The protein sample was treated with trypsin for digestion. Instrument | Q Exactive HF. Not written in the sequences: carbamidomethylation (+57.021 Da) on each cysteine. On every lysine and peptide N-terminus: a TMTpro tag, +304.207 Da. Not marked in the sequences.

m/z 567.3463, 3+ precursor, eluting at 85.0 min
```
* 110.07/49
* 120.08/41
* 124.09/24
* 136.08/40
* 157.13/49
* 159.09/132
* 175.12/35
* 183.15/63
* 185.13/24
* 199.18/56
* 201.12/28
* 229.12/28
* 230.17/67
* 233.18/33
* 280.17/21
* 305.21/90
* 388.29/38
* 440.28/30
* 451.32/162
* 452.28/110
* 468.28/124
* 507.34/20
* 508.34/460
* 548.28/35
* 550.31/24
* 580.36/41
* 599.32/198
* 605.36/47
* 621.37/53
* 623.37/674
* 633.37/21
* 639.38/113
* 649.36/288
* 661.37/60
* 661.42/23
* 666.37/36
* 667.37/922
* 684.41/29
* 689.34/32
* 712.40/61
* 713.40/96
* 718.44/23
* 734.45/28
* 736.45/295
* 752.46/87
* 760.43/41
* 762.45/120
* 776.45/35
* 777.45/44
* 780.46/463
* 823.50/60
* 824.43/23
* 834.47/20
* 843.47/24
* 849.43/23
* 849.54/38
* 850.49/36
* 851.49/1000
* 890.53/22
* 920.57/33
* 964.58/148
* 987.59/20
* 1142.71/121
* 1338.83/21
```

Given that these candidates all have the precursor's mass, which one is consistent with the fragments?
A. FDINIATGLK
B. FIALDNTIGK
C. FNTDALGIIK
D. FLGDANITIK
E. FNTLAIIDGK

Answer: E

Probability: 0.99
Ion assignments:
451.32  y(1) +K
508.34  y(2) +G
623.37  y(3) +D
736.45  y(4) +I
849.54  y(5) +I
920.57  y(6) +A
452.28  b(1) +F
667.37  b(3) +NT
780.46  b(4) +L
851.49  b(5) +A
964.58  b(6) +I
605.36  y(3)-18
718.44  y(4)-18
649.36  b(3)-18
762.45  b(4)-18
834.47  b(5)-17
639.38  a(3)
752.46  a(4)
823.50  a(5)
157.13  internal LA-28
185.13  internal LA
201.12  internal ID-28
229.12  internal ID
120.08  Imm-F
305.21  cleaved tag